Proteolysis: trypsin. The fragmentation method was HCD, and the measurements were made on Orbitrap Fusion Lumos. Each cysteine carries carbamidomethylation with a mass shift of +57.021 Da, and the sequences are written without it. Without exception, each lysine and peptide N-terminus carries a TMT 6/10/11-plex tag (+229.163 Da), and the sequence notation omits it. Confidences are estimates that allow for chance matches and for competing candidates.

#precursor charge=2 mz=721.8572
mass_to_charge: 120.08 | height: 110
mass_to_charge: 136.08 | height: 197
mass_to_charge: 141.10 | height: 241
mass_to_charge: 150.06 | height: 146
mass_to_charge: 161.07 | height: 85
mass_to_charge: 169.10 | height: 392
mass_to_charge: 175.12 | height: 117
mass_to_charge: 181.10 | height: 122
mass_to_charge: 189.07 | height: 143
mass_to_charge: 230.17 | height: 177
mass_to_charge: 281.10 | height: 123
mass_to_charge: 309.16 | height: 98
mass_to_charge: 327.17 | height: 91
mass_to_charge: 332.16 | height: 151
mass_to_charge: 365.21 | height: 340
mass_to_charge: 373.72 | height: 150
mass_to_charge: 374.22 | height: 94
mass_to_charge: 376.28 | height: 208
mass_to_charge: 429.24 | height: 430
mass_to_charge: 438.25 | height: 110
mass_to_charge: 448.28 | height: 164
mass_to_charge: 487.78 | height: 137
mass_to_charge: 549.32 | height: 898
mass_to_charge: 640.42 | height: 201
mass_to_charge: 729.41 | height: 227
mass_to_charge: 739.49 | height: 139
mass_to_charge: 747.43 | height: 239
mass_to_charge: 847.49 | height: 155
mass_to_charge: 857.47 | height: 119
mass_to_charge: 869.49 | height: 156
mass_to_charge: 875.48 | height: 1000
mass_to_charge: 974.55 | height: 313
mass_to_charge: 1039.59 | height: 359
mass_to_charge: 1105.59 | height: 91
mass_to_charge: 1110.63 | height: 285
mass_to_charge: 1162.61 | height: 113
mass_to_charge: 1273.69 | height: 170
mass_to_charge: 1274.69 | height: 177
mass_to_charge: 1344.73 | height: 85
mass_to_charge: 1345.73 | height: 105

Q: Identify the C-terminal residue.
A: It is methionine (M).

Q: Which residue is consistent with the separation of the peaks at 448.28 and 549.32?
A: The match is threonine (T): gap 101.04, residue mass 101.05.

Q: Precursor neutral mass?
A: 1441.700 Da [(m/z − 1.00728) × 2].

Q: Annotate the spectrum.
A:
y1 +M 150.06
y2 +M 281.10
b2 +AF 448.28
b3 +T 549.32
b5 +PT 747.43
b6 +Q 875.48
b7 +V 974.55
b8 +M 1105.59
b9 +G 1162.61
b5-H2O 729.41
b6-H2O 857.47
a6 847.49
internal MG-CO 161.07
internal MG 189.07
internal PTQ-H2O 309.16
internal PTQ 327.17
imm F 120.08
tag ion 230.17

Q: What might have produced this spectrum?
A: AFTPTQVMGMM [99%]

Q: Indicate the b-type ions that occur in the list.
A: b2, b3, b5, b6, b7, b8 and b9.

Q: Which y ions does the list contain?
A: y1 and y2.

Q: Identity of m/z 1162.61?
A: The signal at m/z 1162.61 is annotated b9: the first 9 residues (AFTPTQVMG), charge 1+.